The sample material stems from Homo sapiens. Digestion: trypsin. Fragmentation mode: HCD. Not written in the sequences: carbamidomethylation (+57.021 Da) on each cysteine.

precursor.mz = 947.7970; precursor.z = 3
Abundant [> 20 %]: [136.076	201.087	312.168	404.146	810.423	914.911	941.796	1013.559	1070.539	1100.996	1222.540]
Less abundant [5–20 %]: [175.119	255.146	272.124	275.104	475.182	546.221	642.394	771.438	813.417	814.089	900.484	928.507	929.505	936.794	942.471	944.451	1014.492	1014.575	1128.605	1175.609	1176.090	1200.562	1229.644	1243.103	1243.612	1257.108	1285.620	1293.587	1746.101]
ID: (pyro)-QYEAARLEYDAYRTDLEELSLGPR, 99%
Mods: cyclisation to pyroglutamate on the N-terminus | Molecular formula: C125H189N33O43 | Theoretical neutral mass: 2840.3617 Da | Intensity explained: 78% | Backbone bonds with an ion: 18 of 23 | Protein match: Arfaptin-2 (ARFIP2, P53365) | Residues: 227-250 | Organism: Homo sapiens | Order not fixed by the main ion series: Q1-Y2, L7-E8, Y9-D10, Y12-R13, L19-S20
Labelled peaks: 136.076 imm Y | 175.119 y(1) | 201.087 internal-EA | 255.146 y(2)-NH3 | 272.124 internal-EAA | 275.104 b(2) | 312.168 y(3)-NH3 | 404.146 b(3) | 475.182 b(4) | 546.221 b(5) | 642.394 y(6) | 771.438 y(7) | 810.423 y(14)++ | 813.417 y(21)+++ | 900.484 y(8) | 914.911 b(15)++ | 941.796 p-H2O+++ | 944.451 b(8) | 1013.559 y(9) | 1070.539 y(18)++ | 1128.605 y(10) | 1175.609 y(20)-NH3++ | 1200.562 b(20)++ | 1222.540 b(10) | 1229.644 y(11) | 1257.108 b(21)++ | 1285.620 b(22)++ | 1293.587 b(11)